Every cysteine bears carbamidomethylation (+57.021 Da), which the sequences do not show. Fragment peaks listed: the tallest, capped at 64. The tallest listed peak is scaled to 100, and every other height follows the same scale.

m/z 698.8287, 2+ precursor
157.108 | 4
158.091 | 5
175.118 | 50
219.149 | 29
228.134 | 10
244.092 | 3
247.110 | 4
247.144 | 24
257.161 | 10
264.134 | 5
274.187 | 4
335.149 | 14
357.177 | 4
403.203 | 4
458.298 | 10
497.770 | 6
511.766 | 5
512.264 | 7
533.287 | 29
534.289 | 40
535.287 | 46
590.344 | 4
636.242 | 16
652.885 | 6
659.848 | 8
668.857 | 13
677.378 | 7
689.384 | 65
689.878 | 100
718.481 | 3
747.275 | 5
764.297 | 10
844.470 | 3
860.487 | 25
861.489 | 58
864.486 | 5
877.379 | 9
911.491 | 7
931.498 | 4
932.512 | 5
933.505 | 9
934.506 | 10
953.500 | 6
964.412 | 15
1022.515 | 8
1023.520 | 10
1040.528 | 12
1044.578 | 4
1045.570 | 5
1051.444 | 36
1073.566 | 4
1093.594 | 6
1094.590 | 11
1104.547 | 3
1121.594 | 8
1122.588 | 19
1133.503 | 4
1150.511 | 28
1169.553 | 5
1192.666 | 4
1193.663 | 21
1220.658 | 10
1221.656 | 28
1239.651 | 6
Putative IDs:
  FVVSSLQGEDCR (prob. 0.99)
Calculated mass: 1395.6453 Da
Backbone bonds with an ion: 8 of 11
From protein: COMM domain-containing protein 5 (COMMD5, Q9GZQ3)
Protein's organism: Homo sapiens
Order taken from the database: F1-V2, G8-D10
Marked peaks: y(1)-H2O = 157.108, y(1)-NH3 = 158.091, y(1) = 175.118, a(2) = 219.149, b(2) = 247.144, y(2) = 335.149, y(5) = 636.242, y(6)-NH3 = 747.275, y(6) = 764.297, y(7) = 877.379, y(8) = 964.412, y(9) = 1051.444, y(10) = 1150.511

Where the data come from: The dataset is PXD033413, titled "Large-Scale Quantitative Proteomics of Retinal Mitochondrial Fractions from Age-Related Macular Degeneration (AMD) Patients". The sample is from Homo sapiens. Recorded for this sample: material: retinal pigment epithelium, organelle-enriched fraction; clinical group: no AMD (Minnesota Grading System stage 1). The peptides come from proteins digested with trypsin. The data come from Orbitrap Fusion Lumos.